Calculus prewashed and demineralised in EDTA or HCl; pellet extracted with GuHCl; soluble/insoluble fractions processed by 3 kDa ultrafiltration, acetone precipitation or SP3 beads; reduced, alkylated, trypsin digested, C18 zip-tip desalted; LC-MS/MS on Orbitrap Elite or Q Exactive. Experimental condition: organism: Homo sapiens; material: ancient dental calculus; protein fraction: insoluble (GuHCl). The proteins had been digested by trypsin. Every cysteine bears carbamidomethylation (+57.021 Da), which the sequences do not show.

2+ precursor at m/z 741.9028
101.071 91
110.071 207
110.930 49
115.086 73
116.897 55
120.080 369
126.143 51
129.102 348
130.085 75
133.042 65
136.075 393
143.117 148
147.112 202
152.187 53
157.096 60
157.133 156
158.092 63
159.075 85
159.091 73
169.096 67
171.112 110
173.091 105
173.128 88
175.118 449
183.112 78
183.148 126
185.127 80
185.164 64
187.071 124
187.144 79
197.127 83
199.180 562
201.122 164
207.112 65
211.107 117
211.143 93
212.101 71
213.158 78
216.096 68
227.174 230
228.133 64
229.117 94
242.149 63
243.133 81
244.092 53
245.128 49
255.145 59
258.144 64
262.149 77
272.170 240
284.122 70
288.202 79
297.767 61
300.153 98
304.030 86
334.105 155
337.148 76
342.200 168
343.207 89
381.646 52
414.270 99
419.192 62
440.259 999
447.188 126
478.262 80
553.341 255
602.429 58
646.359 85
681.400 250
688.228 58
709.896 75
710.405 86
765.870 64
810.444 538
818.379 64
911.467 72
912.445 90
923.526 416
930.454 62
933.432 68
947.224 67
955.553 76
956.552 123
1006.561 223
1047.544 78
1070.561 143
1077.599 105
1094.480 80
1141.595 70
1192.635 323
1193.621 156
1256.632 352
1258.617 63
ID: ILDAM(+15.99)LEQIPAPR - 0.99
Modifications: oxidation on M5
Calculated mass: 1481.7912 Da
Share of listed intensity explained: 55%
Residues the ladder does not order: none
Labelled peaks:
  101.071 immonium Q
  158.092 y1-NH3
  159.075 internal-DA-CO
  169.096 internal-PA
  175.118 y1
  183.148 internal-IP-CO
  187.071 internal-DA
  199.180 a2
  201.122 internal-LD-CO
  211.143 internal-IP
  227.174 b2
  229.117 internal-LD
  242.149 internal-QI
  243.133 internal-LE
  255.145 y2-NH3
  272.170 y2
  300.153 internal-LDA
  334.105 internal-DAM(+15.99)
  342.200 b3
  343.207 y3
  440.259 y4
  447.188 internal-LDAM(+15.99)
  553.341 y5
  681.400 y6
  709.896 parent-CH4SO 2+
  810.444 y7
  912.445 b8-H2O
  923.526 y8
  930.454 b8
  1006.561 y9-CH4SO
  1070.561 y9
  1077.599 y10-CH4SO
  1141.595 y10
  1193.621 b11-H2O
  1256.632 y11